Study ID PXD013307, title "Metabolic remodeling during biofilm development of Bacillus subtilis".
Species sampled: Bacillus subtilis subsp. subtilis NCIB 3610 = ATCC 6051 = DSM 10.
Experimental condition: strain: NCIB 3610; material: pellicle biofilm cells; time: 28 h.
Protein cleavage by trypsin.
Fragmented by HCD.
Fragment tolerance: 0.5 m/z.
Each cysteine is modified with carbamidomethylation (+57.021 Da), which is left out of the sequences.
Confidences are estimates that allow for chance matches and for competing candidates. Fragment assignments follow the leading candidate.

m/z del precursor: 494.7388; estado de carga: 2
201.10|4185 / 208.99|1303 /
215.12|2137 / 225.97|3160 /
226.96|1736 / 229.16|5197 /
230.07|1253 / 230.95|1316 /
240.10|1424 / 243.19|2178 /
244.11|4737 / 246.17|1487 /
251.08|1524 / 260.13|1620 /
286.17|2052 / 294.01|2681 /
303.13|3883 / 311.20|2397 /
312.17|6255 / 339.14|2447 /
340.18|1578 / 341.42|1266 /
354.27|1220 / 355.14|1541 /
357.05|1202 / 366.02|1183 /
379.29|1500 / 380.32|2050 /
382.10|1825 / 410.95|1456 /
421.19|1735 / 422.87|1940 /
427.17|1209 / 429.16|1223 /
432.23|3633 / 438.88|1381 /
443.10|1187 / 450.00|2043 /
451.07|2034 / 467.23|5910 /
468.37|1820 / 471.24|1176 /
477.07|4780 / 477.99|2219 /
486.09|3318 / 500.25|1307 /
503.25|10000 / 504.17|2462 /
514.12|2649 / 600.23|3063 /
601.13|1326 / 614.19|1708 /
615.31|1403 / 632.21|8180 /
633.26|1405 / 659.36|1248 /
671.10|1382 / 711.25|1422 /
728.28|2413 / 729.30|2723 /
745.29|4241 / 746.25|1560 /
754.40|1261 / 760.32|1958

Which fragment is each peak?
225.97 (b2-H2O); 244.11 (b2); 303.13 (y2); 339.14 (b3-H2O); 357.05 (b3); 432.23 (y3); 503.25 (y4); 504.17 (y4 iso1); 632.21 (y5); 633.26 (y5 iso1); 745.29 (y6); 746.25 (y6 iso1)

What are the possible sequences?
  ENLEAEQR	confident

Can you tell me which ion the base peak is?
The peak at m/z 503.25 is assigned to y4, which represents the last 4 residues (AEQR), charge 1+.

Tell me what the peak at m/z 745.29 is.
That's y6 at m/z 745.29, in other words the last 6 residues (LEAEQR), charge 1+.

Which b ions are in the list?
b2 and b3.